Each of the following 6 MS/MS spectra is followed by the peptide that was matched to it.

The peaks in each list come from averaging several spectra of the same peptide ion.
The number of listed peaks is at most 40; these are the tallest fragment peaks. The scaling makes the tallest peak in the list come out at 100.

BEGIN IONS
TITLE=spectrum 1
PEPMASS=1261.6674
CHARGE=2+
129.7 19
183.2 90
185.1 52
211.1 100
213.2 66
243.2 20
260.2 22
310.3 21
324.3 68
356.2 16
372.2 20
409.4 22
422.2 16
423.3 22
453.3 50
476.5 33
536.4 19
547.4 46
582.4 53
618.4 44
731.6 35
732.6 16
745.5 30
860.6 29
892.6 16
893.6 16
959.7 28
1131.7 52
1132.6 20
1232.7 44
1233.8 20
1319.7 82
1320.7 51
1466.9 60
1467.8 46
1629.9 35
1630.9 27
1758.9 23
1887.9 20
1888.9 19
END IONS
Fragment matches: 1319.7 -> y13 | 213.2 -> b2 | 1466.9 -> y14 | 1131.7 -> y11 | 185.1 -> a2 | 1320.7 -> y13 M+1 | 547.4 -> y5 | 1467.8 -> y14 M+1 | 618.4 -> y6 | 1232.7 -> y12 | 1629.9 -> y15 | 731.6 -> y7 | 476.5 -> y4 | 860.6 -> y8 | 959.7 -> y9 | 1630.9 -> y15 M+1 | 1758.9 -> y16 | 260.2 -> y2 | 409.4 -> b4 | 1132.6 -> y11 M+1 | 1233.8 -> y12 M+1 | 1887.9 -> y17 | 243.2 -> y2-NH3 | 1888.9 -> y17 M+1 | 893.6 -> b8 | 732.6 -> y7 M+1
Sequence: LVVPIIEEYFSTGDVELAASELK (0.99)
Share of listed intensity explained: 63%
Cleavages seen: 16 of 22

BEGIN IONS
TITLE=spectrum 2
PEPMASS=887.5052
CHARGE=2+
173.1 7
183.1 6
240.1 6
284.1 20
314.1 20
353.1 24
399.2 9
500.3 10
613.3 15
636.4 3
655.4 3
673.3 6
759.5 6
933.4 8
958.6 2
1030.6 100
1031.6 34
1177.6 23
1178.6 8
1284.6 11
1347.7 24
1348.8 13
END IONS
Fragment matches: 1030.6 -> y10 | 1031.6 -> y10 M+1 | 1347.7 -> y13 | 1177.6 -> y11 | 314.1 -> b3 | 1348.8 -> y13 M+1 | 399.2 -> a4 | 1178.6 -> y11 M+1 | 933.4 -> y9 | 173.1 -> a2 | 759.5 -> y7 | 183.1 -> b2-H2O | 655.4 -> y6-NH3
Sequence: LSILGLM(+15.99)PSSSLAEVLK (0.90)
Share of listed intensity explained: 73%
Cleavages seen: 6 of 16

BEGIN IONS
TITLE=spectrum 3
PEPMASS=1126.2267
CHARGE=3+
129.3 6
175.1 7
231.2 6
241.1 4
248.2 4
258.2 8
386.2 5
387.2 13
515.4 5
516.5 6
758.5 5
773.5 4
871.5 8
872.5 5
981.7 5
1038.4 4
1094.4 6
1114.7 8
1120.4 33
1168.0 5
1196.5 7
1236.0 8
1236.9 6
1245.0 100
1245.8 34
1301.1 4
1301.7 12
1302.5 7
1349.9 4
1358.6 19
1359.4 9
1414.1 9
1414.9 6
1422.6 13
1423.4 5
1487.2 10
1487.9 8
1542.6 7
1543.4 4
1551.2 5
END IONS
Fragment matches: 1245.0 -> y22++ | 1120.4 -> prec-H2O+++ | 1358.6 -> y24++ | 387.2 -> b3-NH3 or y6++ | 1422.6 -> y25++ | 1301.7 -> y23++ | 1487.2 -> y26++ | 1414.1 -> y25-H2O++ or y25-NH3++ | 871.5 -> b7-NH3 | 258.2 -> b2-H2O | 175.1 -> y1 | 1196.5 -> y21++ | 1094.4 -> y19++ | 1551.2 -> y27++ | 872.5 -> b7-NH3 M+1 | 1168.0 -> y20++ | 981.7 -> y17++ | 386.2 -> b3-H2O | 1038.4 -> y18++ | 773.5 -> y6 | 248.2 -> a2
Sequence: QFQEQNLPGFLLSLSSELAN(+0.98)EEKPEESRR (0.98)
Share of listed intensity explained: 66%
Cleavages seen: 13 of 28

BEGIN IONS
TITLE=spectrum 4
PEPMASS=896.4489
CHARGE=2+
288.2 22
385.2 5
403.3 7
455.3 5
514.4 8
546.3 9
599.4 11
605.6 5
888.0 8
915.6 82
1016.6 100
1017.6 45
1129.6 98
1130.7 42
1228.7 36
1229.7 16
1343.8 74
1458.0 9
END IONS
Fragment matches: 1016.6 -> y9 | 1129.6 -> y10 | 915.6 -> y8 | 1343.8 -> y12 | 1017.6 -> y9 M+1 | 1130.7 -> y10 M+1 | 1228.7 -> y11 | 288.2 -> y2 | 1229.7 -> y11 M+1 | 546.3 -> b5-H2O
Sequence: M(+15.99)STIDVLTGQQQGEIR (0.90)
Share of listed intensity explained: 90%
Cleavages seen: 6 of 15

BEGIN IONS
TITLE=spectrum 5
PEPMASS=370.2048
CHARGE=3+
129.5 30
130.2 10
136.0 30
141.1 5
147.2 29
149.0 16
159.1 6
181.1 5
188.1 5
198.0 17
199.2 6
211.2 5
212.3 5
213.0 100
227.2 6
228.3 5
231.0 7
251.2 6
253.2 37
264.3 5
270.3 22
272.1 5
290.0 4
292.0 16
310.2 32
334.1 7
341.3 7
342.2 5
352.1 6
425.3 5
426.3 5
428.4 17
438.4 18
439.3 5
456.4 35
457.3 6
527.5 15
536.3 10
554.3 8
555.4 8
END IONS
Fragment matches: 253.2 -> b2-NH3 | 456.4 -> b4 | 310.2 -> y2 | 136.0 -> immonium Y | 147.2 -> y1 | 270.3 -> b2 | 438.4 -> b4-H2O | 536.3 -> y4-H2O | 130.2 -> y1-NH3 | 555.4 -> b5 | 554.3 -> y4 | 341.3 -> a3 | 457.3 -> b4 M+1 | 425.3 -> y3
Sequence: LRVSVEDYK (0.99)
Share of listed intensity explained: 45%
Cleavages seen: 6 of 8

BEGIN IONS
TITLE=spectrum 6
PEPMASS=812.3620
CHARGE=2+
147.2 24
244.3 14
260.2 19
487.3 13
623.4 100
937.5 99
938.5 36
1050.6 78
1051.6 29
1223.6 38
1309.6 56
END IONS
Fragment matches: 623.4 -> y5 | 937.5 -> y8 | 1050.6 -> y9 | 1309.6 -> y12 | 938.5 -> y8 M+1 | 1051.6 -> y9 M+1 | 147.2 -> y1 | 244.3 -> y2-H2O
Sequence: LSNSGDLNSLMDDDK (0.90)
Share of listed intensity explained: 86%
Cleavages seen: 5 of 14

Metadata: Material from Zea mays was analysed. Fragmentation by HCD. Expect fragment mass errors of up to 0.5 m/z.